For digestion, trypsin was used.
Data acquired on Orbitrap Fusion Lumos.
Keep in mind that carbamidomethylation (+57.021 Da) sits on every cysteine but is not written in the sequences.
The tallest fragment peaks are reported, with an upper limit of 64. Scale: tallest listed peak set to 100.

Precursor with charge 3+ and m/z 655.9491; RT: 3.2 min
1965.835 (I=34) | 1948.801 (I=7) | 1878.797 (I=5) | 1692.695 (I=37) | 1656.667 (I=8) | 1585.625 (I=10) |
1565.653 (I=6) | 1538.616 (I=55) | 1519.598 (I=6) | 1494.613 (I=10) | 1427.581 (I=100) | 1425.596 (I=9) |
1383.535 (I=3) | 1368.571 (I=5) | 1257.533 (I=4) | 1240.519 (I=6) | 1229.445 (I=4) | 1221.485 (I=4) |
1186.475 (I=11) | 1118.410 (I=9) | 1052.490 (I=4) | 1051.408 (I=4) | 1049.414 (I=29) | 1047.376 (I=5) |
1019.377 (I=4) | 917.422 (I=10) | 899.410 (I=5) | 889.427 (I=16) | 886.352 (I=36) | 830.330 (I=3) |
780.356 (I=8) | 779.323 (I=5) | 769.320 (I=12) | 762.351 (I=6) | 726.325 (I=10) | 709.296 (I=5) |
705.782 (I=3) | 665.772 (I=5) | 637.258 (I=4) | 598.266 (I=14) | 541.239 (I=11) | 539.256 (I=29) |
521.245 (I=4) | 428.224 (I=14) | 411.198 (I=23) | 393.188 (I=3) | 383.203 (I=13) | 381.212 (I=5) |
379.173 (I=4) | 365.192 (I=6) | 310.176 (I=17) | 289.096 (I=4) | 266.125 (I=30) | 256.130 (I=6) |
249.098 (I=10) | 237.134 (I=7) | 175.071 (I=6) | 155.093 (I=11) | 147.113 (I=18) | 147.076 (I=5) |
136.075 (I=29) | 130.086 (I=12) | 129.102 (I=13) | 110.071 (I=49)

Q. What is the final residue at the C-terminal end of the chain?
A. K = lysine.

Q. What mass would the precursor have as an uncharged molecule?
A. 1964.825 Da = 3 × (m/z − 1.00728).

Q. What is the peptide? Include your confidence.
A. SSVHQPGSHYCQGCAYK (firm, 99%)

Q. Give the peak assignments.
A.
1427.58 y12
1538.62 y13-NH3
110.07 imm(H)
1692.70 y14
886.35 y7
1965.84 p
266.13 int. HQ
1049.41 y8
539.26 b5
136.08 imm(Y)
411.20 b4
147.11 y1
310.18 y2
889.43 a9
598.27 y5
129.10 y1-H2O
383.20 a4
769.32 y13-H2O(2+)
130.09 y1-NH3
541.24 y4
1186.48 y9
1585.63 b14
917.42 b9
726.33 y6
1425.60 b13
1656.67 b15
780.36 b8
237.13 int. VH
175.07 b2
1240.52 b11
256.13 b3-H2O
365.19 int. VHQ
762.35 b8-H2O
381.21 y3
1368.57 b12
709.30 y6-NH3
147.08 a2
1878.80 y16
899.41 b9-H2O
665.77 y11(2+)
521.25 b5-H2O
289.10 int. CQ
637.26 y10(2+)
379.17 int. PGSH
393.19 b4-H2O
705.78 y12-NH3(2+)